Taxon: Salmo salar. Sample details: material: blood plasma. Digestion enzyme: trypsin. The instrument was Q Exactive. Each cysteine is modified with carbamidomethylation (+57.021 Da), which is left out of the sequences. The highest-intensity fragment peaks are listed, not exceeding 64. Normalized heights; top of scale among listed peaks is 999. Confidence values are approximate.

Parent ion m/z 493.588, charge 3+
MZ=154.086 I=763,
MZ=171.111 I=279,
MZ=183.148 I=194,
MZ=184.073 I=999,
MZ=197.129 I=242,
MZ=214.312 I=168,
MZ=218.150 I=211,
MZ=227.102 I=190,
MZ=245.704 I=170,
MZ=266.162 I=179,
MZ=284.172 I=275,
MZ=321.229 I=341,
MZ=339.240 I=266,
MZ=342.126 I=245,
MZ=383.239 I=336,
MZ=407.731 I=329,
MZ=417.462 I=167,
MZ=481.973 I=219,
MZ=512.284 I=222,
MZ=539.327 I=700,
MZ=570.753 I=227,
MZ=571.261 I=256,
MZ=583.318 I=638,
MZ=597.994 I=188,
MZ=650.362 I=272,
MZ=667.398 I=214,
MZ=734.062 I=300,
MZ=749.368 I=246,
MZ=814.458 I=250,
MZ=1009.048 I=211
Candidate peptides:
- KPLPEDSEAEVHK, fairly high
Chemical formula: C64H103N17O23 | Share of listed intensity explained: 29% | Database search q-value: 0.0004 | Protein: Cystein proteinase inhibitor protein salarin (salarin, Q70SU8) | Measured neutral mass: 1477.742 Da | Peptide ends: one end was not made by the enzyme | Residues whose order the peaks leave open: K1-L3, P4-E8, H12-K13
Labelled peaks: [(266.162, "y2-H2O+"), (284.172, "y2+"), (321.229, "b3-H2O+"), (339.240, "b3+"), (383.239, "y3+"), (512.284, "y4+"), (570.753, "y10++"), (583.318, "y5+"), (749.368, "b7-H2O+")]